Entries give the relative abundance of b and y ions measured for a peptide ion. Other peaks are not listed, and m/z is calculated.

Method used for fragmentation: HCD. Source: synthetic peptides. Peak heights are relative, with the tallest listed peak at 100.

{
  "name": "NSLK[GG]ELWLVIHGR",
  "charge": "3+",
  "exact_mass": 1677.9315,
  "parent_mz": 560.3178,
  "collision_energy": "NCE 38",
  "mass_to_charge": [175.119, 185.103, 202.082, 232.140, 241.645, 291.180, 315.166, 347.722, 369.199, 440.761, 482.283, 557.304, 561.825, 581.352, 682.893, 686.347, 694.436, 799.431, 880.515, 985.510, 993.599, 1098.594, 1122.642],
  "intensity": [14, 14, 14, 20, 12, 9, 9, 6, 57, 4, 98, 4, 2, 100, 7, 5, 63, 7, 27, 9, 14, 4, 12],
  "assignment": ["y1", "y3^2", "b2", "y2", "y4^2", "y5^2", "b3", "y6^2", "y3", "y7^2", "y4", "b4", "y9^2", "y5", "y10^2", "b5", "y6", "b6", "y7", "b7", "y8", "b8", "y9"]
}

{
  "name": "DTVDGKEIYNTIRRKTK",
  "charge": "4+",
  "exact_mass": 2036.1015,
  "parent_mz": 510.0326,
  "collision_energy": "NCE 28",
  "mass_to_charge": [217.082, 508.820, 517.311, 536.318, 574.660, 590.352, 597.323, 607.683, 641.365, 646.893, 711.415, 745.336, 803.973, 861.487],
  "intensity": [16, 4, 1, 22, 59, 12, 1, 100, 7, 5, 9, 3, 2, 2],
  "assignment": ["b2", "y8^2", "y12^3", "y13^3", "y14^3", "y9^2", "b15^3", "y15^3", "y16^3", "y10^2", "y11^2", "b7", "y13^2", "y14^2"]
}

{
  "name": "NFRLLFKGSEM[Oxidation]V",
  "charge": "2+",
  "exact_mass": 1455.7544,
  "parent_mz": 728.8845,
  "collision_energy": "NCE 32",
  "mass_to_charge": [118.086, 262.119, 265.122, 394.164, 418.220, 488.790, 531.304, 532.306, 596.827, 644.388, 666.313, 670.345, 791.456, 813.381, 919.551, 976.573, 1039.549, 1063.605, 1192.647],
  "intensity": [18, 16, 55, 16, 29, 16, 18, 18, 31, 78, 24, 27, 100, 18, 90, 31, 12, 22, 41],
  "assignment": ["y1", "b2", "y2", "y3", "b3", "b8^2", "b4", "b9^2", "b10^2", "b5", "y6", "b11^2", "b6", "y7", "b7", "b8", "y9", "b9", "b10"]
}

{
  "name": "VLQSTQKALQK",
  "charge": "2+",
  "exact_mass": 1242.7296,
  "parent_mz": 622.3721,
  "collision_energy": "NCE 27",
  "mass_to_charge": [147.113, 213.160, 275.171, 341.218, 388.255, 428.250, 452.267, 459.293, 516.296, 549.319, 572.838, 587.388, 657.357, 715.446, 785.452, 816.494, 856.489, 903.526, 969.573, 1031.584, 1097.631],
  "intensity": [18, 31, 14, 20, 9, 4, 3, 15, 100, 4, 74, 12, 4, 11, 4, 24, 13, 79, 30, 53, 20],
  "assignment": ["y1", "b2", "y2", "b3", "y3", "b4", "y8^2", "y4", "y9^2", "b10^2", "y10^2", "y5", "b6", "y6", "b7", "y7", "b8", "y8", "b9", "y9", "b10"]
}

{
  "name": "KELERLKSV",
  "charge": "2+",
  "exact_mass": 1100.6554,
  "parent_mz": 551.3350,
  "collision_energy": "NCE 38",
  "mass_to_charge": [118.086, 205.118, 258.145, 333.213, 371.229, 385.232, 422.766, 446.297, 449.279, 492.795, 602.398, 656.373, 731.441, 769.457, 844.525, 897.552, 973.568],
  "intensity": [7, 15, 6, 5, 4, 2, 1, 2, 9, 5, 14, 6, 22, 33, 90, 15, 100],
  "assignment": ["y1", "y2", "b2", "y3", "b3", "b6^2", "y7^2", "y4", "b7^2", "b8^2", "y5", "b5", "y6", "b6", "y7", "b7", "y8"]
}

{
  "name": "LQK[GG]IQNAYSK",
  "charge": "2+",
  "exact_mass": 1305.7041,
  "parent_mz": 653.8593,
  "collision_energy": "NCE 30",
  "mass_to_charge": [147.113, 234.145, 242.150, 397.208, 468.245, 484.288, 533.288, 582.288, 597.317, 710.347, 823.431, 910.510, 1065.569, 1073.574],
  "intensity": [18, 35, 43, 26, 12, 51, 26, 27, 24, 48, 69, 5, 100, 5],
  "assignment": ["y1", "y2", "b2", "y3", "y4", "b3", "y8^2", "y5", "y9^2", "y6", "y7", "b7", "y8", "b8"]
}

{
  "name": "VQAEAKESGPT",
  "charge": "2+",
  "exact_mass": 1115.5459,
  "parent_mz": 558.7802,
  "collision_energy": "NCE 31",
  "mass_to_charge": [120.066, 217.118, 228.134, 274.140, 299.171, 361.172, 428.214, 499.251, 509.246, 618.309, 689.346, 756.389, 818.389, 889.426, 900.442],
  "intensity": [3, 16, 66, 4, 13, 2, 3, 6, 5, 11, 15, 2, 20, 100, 6],
  "assignment": ["y1", "y2", "b2", "y3", "b3", "y4", "b4", "b5", "y10^2", "y6", "y7", "b7", "y8", "y9", "b9"]
}